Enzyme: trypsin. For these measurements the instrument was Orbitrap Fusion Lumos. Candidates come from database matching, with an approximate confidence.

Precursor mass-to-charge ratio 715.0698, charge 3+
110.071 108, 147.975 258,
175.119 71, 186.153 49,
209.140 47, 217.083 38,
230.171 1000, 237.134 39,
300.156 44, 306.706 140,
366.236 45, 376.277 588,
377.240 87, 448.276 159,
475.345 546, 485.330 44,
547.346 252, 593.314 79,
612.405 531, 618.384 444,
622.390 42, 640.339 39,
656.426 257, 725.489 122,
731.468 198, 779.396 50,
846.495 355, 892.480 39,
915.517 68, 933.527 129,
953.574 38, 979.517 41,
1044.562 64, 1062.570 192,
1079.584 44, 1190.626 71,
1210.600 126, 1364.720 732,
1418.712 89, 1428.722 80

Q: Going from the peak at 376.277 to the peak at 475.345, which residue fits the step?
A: The residue mass of valine (V) is 99.068, which matches the gap of 99.068.

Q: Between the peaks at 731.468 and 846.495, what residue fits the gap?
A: Between the peaks lies a gap of 115.027, matching aspartate (D), for which the residue mass is 115.027.

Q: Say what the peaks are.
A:
- 376.277: y1+ +K[+229.1629]
- 475.345: y2+ +V
- 612.405: y3+ +H
- 306.706: y3++
- 725.489: y4+ +I
- 953.574: y6+ +NN
- 377.240: b1+ +[+229.1629]-F
- 448.276: b2+ +A
- 547.346: b3+ +V
- 618.384: b4+ +A
- 731.468: b5+ +L
- 846.495: b6+ +D
- 933.527: b7+ +S
- 1062.570: b8+ +E
- 1190.626: b9+ +Q
- 1418.712: b11+ +NN
- 915.517: b7-H2O+
- 1044.562: b8-H2O+
- 209.140: HV-CO internal
- 217.083: SE internal
- 237.134: HV internal
- 300.156: ALD internal
- 110.071: immonium H
- 230.171: whole tag

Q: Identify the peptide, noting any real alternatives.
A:
1. [+229.1629]-FAVALDSEQNNIHVK[+229.1629] [secure, 99%]

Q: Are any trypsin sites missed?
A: Missed sites: 0.

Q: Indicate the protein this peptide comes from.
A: Transcription elongation factor SPT5 (SUPT5H, A0A8C0SID0), residues 583 to 597.